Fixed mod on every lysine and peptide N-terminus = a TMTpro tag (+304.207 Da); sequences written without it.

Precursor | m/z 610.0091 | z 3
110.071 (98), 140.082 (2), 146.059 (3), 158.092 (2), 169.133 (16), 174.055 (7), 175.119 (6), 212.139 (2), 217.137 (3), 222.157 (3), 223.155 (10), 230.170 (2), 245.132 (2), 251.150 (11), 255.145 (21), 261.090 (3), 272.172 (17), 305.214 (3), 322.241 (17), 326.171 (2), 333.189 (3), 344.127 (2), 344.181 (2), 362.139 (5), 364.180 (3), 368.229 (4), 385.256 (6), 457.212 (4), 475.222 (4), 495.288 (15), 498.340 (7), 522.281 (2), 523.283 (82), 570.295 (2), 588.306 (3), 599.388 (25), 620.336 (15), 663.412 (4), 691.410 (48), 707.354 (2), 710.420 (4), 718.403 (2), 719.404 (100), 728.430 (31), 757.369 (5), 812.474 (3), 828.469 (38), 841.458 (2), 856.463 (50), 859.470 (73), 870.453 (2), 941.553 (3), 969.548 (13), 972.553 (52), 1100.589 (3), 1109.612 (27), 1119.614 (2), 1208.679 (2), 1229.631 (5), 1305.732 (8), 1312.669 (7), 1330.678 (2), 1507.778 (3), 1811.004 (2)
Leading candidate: W(diox)PVHLMETLLPR [90%]
Mods: dioxidation on W1; Formula: C78[13C]7H135N19[15N]2O21S; Precursor mass error: +0.9 ppm; Backbone bonds with an ion: 11 of 11; Protein: Glycogen phosphorylase, muscle form (Pygm, Q9WUB3); Location: 388-399; Observed mass: 1827.005 Da
Peak identities:
110.071 98 imm. H
140.082 2 unknown
146.059 3 unknown
158.092 2 y1-17
169.133 16 unknown
174.055 7 unknown
175.119 6 y1
212.139 2 unknown
217.137 3 int(LM-28)
222.157 3 unknown
223.155 10 int(HL-28)
230.170 2 unknown
245.132 2 int(LM)
251.150 11 int(HL)
255.145 21 y2-17
261.090 3 int(ME)
272.172 17 y2
305.214 3 intact tag
322.241 17 unknown
326.171 2 int(ETL-18)
333.189 3 unknown
344.127 2 int(MET-18)
344.181 2 int(ETL)
362.139 5 int(MET)
364.180 3 unknown
368.229 4 y3-17
385.256 6 y3
457.212 4 unknown
475.222 4 int(LMET)
495.288 15 a1
498.340 7 y4
522.281 2 unknown
523.283 82 b1
570.295 2 unknown
588.306 3 unknown
599.388 25 y5
620.336 15 b2
663.412 4 unknown
691.410 48 a3
707.354 2 int(PVHLME)
710.420 4 y6-18
718.403 2 unknown
719.404 100 b3
728.430 31 y6
757.369 5 unknown
812.474 3 unknown
828.469 38 a4
841.458 2 y7-18
856.463 50 b4
859.470 73 y7
870.453 2 unknown
941.553 3 a5
969.548 13 b5
972.553 52 y8
1100.589 3 b6
1109.612 27 y9
1119.614 2 unknown
1208.679 2 y10
1229.631 5 b7
1305.732 8 y11
1312.669 7 b8-18
1330.678 2 b8
1507.778 3 unknown
1811.004 2 unknown

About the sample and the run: The material is from Mus musculus. The digestion used trypsin. The data come from Orbitrap Fusion Lumos.